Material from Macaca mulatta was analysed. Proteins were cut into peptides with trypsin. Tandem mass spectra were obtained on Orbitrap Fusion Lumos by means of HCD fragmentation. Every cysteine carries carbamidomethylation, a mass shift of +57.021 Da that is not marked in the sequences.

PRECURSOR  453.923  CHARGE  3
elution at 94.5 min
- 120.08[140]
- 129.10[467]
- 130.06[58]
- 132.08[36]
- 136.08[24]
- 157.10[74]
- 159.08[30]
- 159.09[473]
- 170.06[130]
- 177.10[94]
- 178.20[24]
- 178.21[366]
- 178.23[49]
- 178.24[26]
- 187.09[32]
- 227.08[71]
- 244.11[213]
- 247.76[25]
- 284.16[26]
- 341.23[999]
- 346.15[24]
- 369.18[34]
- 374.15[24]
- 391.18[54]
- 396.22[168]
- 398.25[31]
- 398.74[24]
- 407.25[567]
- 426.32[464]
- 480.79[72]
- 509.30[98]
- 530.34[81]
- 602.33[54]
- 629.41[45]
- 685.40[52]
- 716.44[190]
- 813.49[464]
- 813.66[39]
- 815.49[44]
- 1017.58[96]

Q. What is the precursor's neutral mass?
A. 1358.747 Da, the result of (m/z minus 1.00728) times 3.

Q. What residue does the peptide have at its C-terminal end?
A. Lysine, written K.

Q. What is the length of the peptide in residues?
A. The peptide has 13 residues.

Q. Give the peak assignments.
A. 407.25 y8^2 | 159.09 imm(W) | 129.10 a2 | 813.49 y8 | 244.11 int WG | 716.44 y7 | 120.08 imm(F) | 509.30 y10^2 | 1017.58 y10 | 530.34 y5 | 157.10 b2 | 480.79 y9^2 | 391.18 int WGF | 602.33 y11^2 | 629.41 y6 | 398.25 y8-18^2 | 284.16 int PSV | 398.74 y8-17^2

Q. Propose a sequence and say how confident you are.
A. GVWGFPSVLRGGK
Estimated confidence: 99%

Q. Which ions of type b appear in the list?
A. b2.

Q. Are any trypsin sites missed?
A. 1: after R10.

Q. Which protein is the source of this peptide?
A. Ig-like domain-containing protein (EGK_18625, G7MWV9), residues 199 to 211 (shared; other genes: 5).

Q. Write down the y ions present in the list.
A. y5, y6, y7, y8, y9, y10 and y11.